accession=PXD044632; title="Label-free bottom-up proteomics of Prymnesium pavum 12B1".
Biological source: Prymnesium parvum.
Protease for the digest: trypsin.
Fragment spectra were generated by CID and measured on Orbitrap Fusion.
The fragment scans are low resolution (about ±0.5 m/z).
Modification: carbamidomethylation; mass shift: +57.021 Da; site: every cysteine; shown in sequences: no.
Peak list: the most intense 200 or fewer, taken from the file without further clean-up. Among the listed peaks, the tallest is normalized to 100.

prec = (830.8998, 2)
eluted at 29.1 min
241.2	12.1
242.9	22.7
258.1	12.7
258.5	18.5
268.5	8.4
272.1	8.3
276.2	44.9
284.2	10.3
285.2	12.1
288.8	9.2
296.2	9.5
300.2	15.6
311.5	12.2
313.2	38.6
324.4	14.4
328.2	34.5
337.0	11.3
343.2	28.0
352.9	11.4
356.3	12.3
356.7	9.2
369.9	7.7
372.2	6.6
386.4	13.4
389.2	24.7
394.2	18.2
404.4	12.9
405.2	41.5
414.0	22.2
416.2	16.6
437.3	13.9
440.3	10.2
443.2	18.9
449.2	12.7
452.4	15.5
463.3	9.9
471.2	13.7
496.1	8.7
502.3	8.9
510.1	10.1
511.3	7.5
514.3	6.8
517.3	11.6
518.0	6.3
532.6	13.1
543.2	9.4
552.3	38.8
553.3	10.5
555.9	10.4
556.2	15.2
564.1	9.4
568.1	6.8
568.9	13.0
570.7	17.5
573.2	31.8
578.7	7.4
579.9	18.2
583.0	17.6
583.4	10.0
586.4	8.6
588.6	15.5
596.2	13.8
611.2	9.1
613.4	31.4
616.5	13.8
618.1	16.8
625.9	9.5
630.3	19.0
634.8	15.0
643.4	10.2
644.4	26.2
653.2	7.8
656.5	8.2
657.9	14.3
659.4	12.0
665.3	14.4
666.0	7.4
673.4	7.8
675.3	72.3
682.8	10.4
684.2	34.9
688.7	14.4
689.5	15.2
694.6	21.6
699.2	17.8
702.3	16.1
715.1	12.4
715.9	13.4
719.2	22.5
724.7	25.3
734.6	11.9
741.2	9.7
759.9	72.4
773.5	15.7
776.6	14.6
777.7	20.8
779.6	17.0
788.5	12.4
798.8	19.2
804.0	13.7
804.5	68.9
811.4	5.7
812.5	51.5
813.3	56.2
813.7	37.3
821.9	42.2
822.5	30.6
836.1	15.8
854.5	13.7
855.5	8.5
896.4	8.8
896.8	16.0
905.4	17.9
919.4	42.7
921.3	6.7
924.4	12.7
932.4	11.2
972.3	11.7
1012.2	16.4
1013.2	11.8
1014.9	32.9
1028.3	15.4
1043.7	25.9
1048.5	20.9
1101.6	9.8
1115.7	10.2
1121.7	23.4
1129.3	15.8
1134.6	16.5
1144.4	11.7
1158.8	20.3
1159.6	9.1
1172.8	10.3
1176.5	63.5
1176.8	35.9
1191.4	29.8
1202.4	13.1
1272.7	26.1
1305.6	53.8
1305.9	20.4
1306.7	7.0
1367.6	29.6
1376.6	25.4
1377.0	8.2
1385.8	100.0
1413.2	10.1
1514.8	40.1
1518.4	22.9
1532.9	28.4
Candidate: AAAAAEQEDDATKIEK
Confidence in the match: 99%
PTMs: none; Calculated mass: 1659.7952 Da; Source protein: E1 ubiquitin-activating enzyme (AB1Y20_007179, A0AB34IWQ4); Residues: 838-853; Stretches of unproven order: A11-T12
Assignments: y2 276.2 | b4 285.2 | a5 328.2 | b5 356.3 | y3-NH3 372.2 | y3 389.2 | y4 517.3 | b7-NH3 596.2 | b7 613.4 | y11++ 653.2 | y6 689.5 | y14++ 759.9 | y7 804.5 | precursor-H2O++ 821.9 | y8 919.4 | b10 972.3 | y9 1048.5 | b12 1144.4 | y10 1176.5 | b13 1272.7 | y11 1305.6 | y12 1376.6 | b14 1385.8 | b15 1514.8